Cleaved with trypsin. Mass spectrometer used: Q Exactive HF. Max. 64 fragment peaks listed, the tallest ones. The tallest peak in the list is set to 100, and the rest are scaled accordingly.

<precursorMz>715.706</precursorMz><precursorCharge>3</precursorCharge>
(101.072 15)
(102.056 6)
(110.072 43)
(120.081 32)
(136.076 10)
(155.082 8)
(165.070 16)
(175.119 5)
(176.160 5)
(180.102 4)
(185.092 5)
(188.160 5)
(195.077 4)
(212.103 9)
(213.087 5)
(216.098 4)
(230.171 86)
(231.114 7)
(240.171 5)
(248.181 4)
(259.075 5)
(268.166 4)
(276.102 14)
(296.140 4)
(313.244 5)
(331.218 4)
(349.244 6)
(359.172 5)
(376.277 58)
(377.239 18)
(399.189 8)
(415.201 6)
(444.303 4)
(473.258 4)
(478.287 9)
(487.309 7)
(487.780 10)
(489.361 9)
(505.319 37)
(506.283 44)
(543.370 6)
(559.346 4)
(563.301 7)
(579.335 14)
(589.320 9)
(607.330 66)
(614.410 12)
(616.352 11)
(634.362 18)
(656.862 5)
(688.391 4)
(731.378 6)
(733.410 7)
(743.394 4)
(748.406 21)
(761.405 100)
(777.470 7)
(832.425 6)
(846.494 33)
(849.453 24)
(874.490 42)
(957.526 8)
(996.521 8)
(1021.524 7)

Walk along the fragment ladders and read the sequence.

The precursor ion (m/z 715.706, charge 3+) has a neutral mass of 2144.096 Da.

y ions read from the C-terminal end; the starting point is water plus a proton (19.018):
y1 376.277: +357.259 = K(+229.16)
y2 505.319: +129.042 = E
y3 634.362: +129.043 = E
y4 748.406: +114.044 = N
y5 849.453: +101.047 = T
y6 996.521: +147.068 = F
How far from the last y ion to MH+? 1148.58 = an unread stretch

The b-ion series, read from the N-terminus, with a start of 1.007 (one proton):
b1 377.239: +376.232 = F with the terminal +229.16
b2 506.283: +129.044 = E
b3 607.330: +101.047 = T
b5 761.405: +154.075 = a gap that could be G + P
b6 874.490: +113.085 = L/I
b7 1021.524: +147.034 = M(+15.99)

b 1021.524 plus y 996.521 differs from the neutral mass plus two protons by 128.07 = Q

Result: (+229.16)-FET(154.075 Da)LM(+15.99)QFTNEEK(+229.16), incomplete where a mass is shown. Read L as L or I.

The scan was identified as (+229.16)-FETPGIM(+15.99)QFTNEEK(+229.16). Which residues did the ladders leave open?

- PG: calculated 154.074, observed 154.075
Its calculated mass is 2144.087 Da, and the precursor gives 2144.096.

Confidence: firm, 99%
Marked peaks: {"761.405": "b5", "230.171": "cleaved tag", "607.330": "b3", "376.277": "y1", "506.283": "b2", "874.490": "b6", "505.319": "y2", "846.494": "a6", "120.081": "Imm-F", "849.453": "y5", "748.406": "y4", "634.362": "y3", "377.239": "b1", "101.072": "Imm-Q", "276.102": "internal M(+15.99)Q", "579.335": "a3", "616.352": "y3-18", "589.320": "b3-18", "478.287": "a2", "155.082": "internal PG", "957.526": "b7-64", "996.521": "y6", "733.410": "a5", "1021.524": "b7", "487.309": "y2-18", "349.244": "a1", "731.378": "y4-17", "415.201": "internal PGIM(+15.99)", "832.425": "y5-17", "102.056": "Imm-E", "743.394": "b5-18", "268.166": "internal PGI", "216.098": "internal TN"}